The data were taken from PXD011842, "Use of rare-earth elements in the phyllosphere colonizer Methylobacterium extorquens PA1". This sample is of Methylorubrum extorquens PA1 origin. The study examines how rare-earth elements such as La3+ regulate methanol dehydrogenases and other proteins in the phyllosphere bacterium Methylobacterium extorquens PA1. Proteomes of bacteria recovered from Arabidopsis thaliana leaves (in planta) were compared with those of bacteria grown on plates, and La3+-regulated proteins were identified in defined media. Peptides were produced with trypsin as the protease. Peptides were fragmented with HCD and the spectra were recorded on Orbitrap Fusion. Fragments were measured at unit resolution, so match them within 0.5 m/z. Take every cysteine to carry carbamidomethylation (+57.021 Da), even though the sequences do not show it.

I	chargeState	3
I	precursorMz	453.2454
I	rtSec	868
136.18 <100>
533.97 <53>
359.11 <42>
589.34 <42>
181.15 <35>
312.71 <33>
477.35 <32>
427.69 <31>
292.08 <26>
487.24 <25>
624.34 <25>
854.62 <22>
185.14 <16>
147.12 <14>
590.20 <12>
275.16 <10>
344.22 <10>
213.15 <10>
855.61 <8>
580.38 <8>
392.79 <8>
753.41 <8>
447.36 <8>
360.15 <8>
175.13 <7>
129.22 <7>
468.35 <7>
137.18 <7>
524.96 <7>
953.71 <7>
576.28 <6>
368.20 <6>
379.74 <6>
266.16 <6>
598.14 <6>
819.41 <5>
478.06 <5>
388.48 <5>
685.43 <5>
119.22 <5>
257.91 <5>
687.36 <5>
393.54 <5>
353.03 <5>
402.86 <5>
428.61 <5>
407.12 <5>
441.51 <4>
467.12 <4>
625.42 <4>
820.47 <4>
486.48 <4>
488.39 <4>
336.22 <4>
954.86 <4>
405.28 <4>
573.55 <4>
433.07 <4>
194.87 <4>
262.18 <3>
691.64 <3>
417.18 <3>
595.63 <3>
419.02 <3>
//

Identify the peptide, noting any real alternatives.
YQIVTEHKPSR
Certainty: very high, 99%

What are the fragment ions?
136.18 immonium Y, 175.13 y(1), 262.18 y(2), 275.16 b(2)-NH3, 292.08 b(2), 312.71 y(5)(2+), 359.11 y(3), 360.15 y(3)+i, 405.28 b(3), 427.69 y(7)(2+), 477.35 y(8)(2+), 487.24 y(4), 488.39 y(4)+i, 533.97 y(9)(2+), 624.34 y(5), 625.42 y(5)+i, 753.41 y(6), 854.62 y(7), 855.61 y(7)+i

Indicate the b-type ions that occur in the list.
b2 and b3.

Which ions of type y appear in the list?
y1, y2, y3, y4, y5, y6, y7, y8 and y9.

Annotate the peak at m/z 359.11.
That peak, m/z 359.11, is y(3): the last 3 residues (PSR), charge 1+.